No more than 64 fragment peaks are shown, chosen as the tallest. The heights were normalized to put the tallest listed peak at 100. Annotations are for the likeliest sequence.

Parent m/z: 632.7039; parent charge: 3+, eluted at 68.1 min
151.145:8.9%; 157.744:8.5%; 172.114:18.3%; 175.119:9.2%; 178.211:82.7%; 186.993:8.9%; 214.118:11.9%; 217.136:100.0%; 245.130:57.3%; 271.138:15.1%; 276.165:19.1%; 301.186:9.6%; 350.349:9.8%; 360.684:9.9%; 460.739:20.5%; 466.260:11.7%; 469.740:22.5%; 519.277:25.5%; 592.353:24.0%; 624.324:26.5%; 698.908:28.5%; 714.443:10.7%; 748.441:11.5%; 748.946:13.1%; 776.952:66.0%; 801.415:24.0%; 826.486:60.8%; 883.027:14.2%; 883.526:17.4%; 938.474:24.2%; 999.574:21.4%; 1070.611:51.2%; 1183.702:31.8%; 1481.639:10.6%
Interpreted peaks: 301.186 is y3, 714.443 is y7, 999.574 is y10, 1070.611 is y11, 1183.702 is y12, 592.353 is y12++, 698.908 is y14++, 748.441 is y15++, 776.952 is y16++, 883.027 is y18++, 245.130 is b2, 826.486 is b8, 217.136 is a2, 214.118 is internal VN, 271.138 is internal GVN, 748.946 is y15++ M+1, 883.526 is y18++ M+1
Proposed peptide: MLVGVNVLADAVKATLGPK
Reliability: 99%
Formula: C85H150N22O24S
Monoisotopic mass: 1895.0914 Da
Precursor error: -0.8 ppm
Backbone bonds with an ion: 10 of 18
Precursor neutral mass: 1895.090 Da
Residues whose order the peaks leave open: N6-V7, D10-V12, K13-L16, G17-K19

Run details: enzyme=trypsin. Peptides were fragmented with HCD and the spectra were recorded on Orbitrap Fusion Lumos.